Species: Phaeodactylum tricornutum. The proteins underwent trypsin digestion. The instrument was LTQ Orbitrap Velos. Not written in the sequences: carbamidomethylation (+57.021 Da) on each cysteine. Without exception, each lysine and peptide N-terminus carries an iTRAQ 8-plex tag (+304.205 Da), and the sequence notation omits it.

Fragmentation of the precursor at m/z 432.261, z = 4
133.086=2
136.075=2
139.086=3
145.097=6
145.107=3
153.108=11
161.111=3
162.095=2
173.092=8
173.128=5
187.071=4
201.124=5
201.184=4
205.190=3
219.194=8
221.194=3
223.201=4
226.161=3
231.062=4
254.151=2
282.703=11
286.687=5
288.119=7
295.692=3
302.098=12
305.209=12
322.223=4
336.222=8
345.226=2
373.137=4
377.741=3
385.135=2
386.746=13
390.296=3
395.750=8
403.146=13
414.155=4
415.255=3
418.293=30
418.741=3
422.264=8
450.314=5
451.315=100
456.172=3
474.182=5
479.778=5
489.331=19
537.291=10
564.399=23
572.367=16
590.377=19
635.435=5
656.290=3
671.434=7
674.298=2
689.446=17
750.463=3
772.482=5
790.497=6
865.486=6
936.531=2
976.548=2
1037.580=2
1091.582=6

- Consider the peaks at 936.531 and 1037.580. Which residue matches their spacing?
  A difference of 101.049 is observed; it matches threonine (T), residue mass 101.048.

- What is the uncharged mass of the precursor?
  Subtract 1.00728 from the m/z and multiply the result by 4: 1725.015 Da.

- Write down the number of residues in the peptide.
  Length: 11 residues.

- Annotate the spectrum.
  451.315 y1
226.161 y1(2+)
564.399 y2
282.703 y2(2+)
635.435 y3
750.463 y4
865.486 y5
936.531 y6
1037.580 y7
418.293 b1
489.331 b2
590.377 b3
689.446 b4
790.497 b5
976.548 b7
1091.582 b8
572.367 b3-H2O
671.434 b4-H2O
772.482 b5-H2O
390.296 a1
145.097 AT-CO internal
173.092 AT internal
173.128 TV-CO internal
187.071 AD internal
201.124 TV internal
231.062 DD internal
288.119 TAD internal
302.098 ADD internal
403.146 TADD internal
305.209 intact tag

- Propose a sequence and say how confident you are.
  IATVTADDALK
Posterior probability: 0.99
Could also be: nothing close

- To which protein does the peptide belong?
  Uncharacterized protein (PTTT1_LOCUS24177, A0A8J9TMJ5), residues 25 to 35.

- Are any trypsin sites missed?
  No, none.

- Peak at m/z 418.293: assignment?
  Identity of m/z 418.293: b1 - the first residue (I), charge 1+.

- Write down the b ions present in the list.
  b1, b2, b3, b4, b5, b7 and b8.